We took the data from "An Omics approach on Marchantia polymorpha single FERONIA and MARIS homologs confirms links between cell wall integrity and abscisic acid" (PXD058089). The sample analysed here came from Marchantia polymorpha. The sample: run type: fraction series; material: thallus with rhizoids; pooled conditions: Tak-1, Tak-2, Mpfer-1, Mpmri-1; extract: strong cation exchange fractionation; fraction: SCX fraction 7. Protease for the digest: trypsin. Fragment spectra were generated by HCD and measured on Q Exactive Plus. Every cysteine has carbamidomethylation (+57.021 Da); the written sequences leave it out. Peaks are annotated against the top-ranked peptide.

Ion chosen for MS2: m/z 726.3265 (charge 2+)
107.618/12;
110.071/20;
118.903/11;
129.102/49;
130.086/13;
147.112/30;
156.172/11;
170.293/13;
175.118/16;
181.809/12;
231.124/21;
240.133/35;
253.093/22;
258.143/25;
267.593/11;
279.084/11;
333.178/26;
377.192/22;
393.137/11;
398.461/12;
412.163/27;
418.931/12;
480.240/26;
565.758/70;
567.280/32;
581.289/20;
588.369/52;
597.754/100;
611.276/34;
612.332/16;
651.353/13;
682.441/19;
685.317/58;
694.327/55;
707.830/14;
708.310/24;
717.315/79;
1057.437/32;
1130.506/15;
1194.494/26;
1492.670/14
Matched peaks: y1 +K (147.112); y3 +GE (333.178); y4 +F (480.240); y5 +T (581.289); y9 (1057.437); y10 +H (1194.494); y10^2+ (597.754); b2 +EK (258.143); y1-H2O (129.102); y1-NH3 (130.086); y10-CH4SO (1130.506); y10-CH4SO^2+ (565.758); b2-H2O (240.133); b3-H2O (377.192); p-CH4SO^2+ (694.327); p-H2O^2+ (717.315); internal-HD (253.093); immonium H (110.071)
Best candidate: EKHDDM[+15.9949]VTFGEK
Chance of being right: 0.99
Modifications: oxidation on M6 | Chemical formula: C61H94N16O23S | Theoretical neutral mass: 1450.6398 Da | Stretches of unproven order: E1-K2, D4-V7, G10-E11